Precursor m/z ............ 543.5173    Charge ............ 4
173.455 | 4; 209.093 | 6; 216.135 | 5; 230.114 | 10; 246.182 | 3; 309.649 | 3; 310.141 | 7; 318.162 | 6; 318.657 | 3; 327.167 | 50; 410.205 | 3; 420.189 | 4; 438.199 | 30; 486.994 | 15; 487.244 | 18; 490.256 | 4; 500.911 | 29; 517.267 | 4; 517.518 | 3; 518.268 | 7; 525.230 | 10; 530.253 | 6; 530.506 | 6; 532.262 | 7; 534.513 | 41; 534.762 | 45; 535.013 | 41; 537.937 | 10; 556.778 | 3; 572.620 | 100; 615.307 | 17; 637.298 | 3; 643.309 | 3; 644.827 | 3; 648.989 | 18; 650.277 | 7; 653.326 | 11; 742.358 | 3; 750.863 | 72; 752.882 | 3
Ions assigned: 246.182 -> y2 +VK; 490.256 -> y4 +DE; 650.277 -> y5 +C[Carbamidomethyl]; 644.827 -> y10 2+; 750.863 -> y12 2+ +PD; 500.911 -> y12 3+; 572.620 -> y14 3+ +SK; 615.307 -> y15 3+ +Q; 648.989 -> y16 3+ +T; 486.994 -> y16 4+; 209.093 -> b2-H2O; 310.141 -> b3-H2O; 438.199 -> b4-H2O; 525.230 -> b5-H2O; 653.326 -> b6-H2O; 327.167 -> b6-H2O 2+; 752.882 -> b13-NH3 2+; 216.135 -> int SK; 230.114 -> int TQ; 487.244 -> y16 4+ 13C
Matches:
* EPTQSKPDLHLFQC[Carbamidomethyl]DEVK: fairly confident, 90%
Monoisotopic mass: 2170.0365 Da
Error: +1.7 ppm
Matched intensity: 67%
Backbone bonds with an ion: 8 of 17
From protein: Epidermal growth factor receptor kinase substrate 8 (Eps8, Q08509)
Protein positions: 155-172

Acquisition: The sample is from Mus musculus. Sample conditions: run type: fraction series; strain: C57BL/6; material: cerebellum; extract: synaptosome fraction; treatment: DSSO cross-linking; fraction: SCX fraction 18. The sample was digested using trypsin. Instrument: LTQ Orbitrap Elite; fragmentation: CID.